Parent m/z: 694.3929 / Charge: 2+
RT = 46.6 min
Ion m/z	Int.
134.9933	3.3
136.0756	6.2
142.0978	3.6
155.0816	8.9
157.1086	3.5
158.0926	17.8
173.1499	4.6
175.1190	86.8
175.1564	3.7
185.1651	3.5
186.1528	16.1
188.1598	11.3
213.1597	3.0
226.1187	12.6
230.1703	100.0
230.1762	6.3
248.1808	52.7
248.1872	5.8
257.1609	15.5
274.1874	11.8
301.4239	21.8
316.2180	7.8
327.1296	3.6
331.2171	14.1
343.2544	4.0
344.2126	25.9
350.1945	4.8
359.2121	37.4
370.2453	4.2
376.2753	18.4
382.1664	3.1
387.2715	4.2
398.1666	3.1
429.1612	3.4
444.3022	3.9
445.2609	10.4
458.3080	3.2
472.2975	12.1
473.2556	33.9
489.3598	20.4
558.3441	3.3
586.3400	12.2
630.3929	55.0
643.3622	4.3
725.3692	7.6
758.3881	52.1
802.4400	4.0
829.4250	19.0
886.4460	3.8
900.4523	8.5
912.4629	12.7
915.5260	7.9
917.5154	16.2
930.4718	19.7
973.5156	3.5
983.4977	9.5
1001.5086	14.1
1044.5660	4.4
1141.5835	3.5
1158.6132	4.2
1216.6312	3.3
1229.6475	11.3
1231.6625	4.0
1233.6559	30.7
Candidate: [+229.1629]-NELGDATAIVR - 99%
Mods: a TMT 6/10/11-plex tag on the N-terminus
Chemical formula: C56[13C]4H103N16[15N]O20
Error: +3.1 ppm
Share of listed intensity explained: 59%
Backbone bonds with an ion: 10 of 10
Source protein: Advillin (Avil, O88398)
Residues: 727-737
Organism: Mus musculus
Peak labels:
- y(1)-18, 157.1086
- y(1)-17, 158.0926
- y(1), 175.1190
- int IV-28, 185.1651
- int IV, 213.1597
- intact tag, 230.1703
- y(2)-17, 257.1609
- y(2), 274.1874
- a(1), 316.2180
- b(1), 344.2126
- y(3)-17, 370.2453
- y(3), 387.2715
- a(2), 445.2609
- y(4), 458.3080
- b(2), 473.2556
- a(3), 558.3441
- b(3), 586.3400
- y(6), 630.3929
- b(4), 643.3622
- b(5), 758.3881
- y(8), 802.4400
- b(6), 829.4250
- b(7)-18, 912.4629
- y(9), 915.5260
- b(7), 930.4718
- a(8), 973.5156
- b(8)-18, 983.4977
- b(8), 1001.5086
- y(10), 1044.5660

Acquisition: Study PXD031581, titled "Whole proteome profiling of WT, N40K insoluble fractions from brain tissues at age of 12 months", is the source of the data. The sample was obtained from Mus musculus. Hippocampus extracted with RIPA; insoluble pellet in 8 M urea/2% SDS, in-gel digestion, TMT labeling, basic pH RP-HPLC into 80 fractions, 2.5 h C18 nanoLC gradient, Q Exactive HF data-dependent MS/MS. Conditions of this sample: run type: fraction series; material: hippocampus; time: 12 months of age; extract: RIPA-insoluble fraction (8 M urea, 2% SDS); tmt mix: wild type and N40K transgenic; fraction: 30. Protease for the digest: trypsin. Mass spectrometer: Q Exactive HF. Fragmentation method: HCD.